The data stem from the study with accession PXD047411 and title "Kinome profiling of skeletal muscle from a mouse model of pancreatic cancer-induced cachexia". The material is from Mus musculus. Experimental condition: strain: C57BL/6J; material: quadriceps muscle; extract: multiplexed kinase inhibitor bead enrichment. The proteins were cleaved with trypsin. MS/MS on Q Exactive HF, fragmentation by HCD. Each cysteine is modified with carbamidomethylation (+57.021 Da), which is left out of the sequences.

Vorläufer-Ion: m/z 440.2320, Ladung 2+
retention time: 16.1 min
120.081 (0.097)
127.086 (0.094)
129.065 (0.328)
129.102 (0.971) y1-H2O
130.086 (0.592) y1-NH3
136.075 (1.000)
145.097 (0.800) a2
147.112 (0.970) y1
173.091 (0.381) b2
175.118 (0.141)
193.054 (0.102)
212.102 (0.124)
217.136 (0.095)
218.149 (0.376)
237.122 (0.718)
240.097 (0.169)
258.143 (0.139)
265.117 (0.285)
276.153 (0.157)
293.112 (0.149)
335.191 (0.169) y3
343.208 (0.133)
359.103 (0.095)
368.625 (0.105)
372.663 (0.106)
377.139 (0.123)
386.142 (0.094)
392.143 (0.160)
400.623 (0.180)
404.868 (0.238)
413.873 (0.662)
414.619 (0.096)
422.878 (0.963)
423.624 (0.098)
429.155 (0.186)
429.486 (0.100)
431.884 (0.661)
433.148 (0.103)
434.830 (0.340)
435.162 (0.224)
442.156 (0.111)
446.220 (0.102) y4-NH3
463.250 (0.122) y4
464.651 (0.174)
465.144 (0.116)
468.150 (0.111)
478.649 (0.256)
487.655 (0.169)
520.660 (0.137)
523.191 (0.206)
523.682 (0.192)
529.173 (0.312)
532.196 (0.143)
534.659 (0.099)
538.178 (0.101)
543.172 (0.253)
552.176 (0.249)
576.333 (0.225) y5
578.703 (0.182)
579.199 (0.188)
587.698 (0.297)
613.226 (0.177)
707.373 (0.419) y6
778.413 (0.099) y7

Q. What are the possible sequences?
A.
- TAMIQTSK 99%